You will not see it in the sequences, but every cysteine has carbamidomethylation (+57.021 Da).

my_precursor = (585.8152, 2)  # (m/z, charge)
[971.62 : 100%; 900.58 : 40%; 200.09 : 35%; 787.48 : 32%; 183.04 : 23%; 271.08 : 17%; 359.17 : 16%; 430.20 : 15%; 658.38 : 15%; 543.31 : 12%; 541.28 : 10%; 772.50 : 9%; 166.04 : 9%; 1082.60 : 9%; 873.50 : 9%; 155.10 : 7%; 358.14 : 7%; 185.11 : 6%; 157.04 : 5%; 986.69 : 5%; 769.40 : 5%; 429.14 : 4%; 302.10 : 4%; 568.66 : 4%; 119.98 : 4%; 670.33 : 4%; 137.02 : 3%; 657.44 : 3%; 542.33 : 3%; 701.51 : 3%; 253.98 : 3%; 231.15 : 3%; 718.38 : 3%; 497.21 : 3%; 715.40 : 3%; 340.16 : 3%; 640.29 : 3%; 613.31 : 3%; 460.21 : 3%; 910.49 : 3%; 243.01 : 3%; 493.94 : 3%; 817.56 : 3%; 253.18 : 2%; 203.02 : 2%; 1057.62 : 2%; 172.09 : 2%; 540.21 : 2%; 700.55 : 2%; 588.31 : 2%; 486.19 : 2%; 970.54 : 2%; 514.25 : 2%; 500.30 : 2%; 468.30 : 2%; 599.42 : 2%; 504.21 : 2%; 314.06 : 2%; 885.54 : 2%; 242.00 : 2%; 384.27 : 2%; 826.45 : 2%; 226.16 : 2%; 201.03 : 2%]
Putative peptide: AQALEDLAGFK[Label:13C(6)15N(2)]
How sure: about even, 50%
Also possible: AQAIEDLAGFK[Label:13C(6)15N(2)] (about even, 50%)
Mass alone cannot separate the I and L versions.
Precursor neutral mass: 1169.616 Da
Peak identities, assuming the first: 119.98 imm. F; 137.02 y1-H2O; 155.10 y1; 172.09 a2; 183.04 b2-NH3; 200.09 b2; 253.18 b3-H2O; 271.08 b3; 302.10 y2; 359.17 y3; 384.27 b4; 430.20 y4; 541.28 y10-H2O 2+; 543.31 y5; 640.29 y6-H2O; 658.38 y6; 769.40 y7-H2O; 787.48 y7; 900.58 y8; 971.62 y9; 1082.60 y10-NH3

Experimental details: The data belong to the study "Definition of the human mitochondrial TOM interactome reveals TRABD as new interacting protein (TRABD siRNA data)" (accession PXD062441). The biological material was derived from Homo sapiens. Proteolytic enzyme: trypsin. Note that the data were acquired on Orbitrap Ascend with HCD fragmentation. Expect fragment mass errors of up to 0.5 m/z.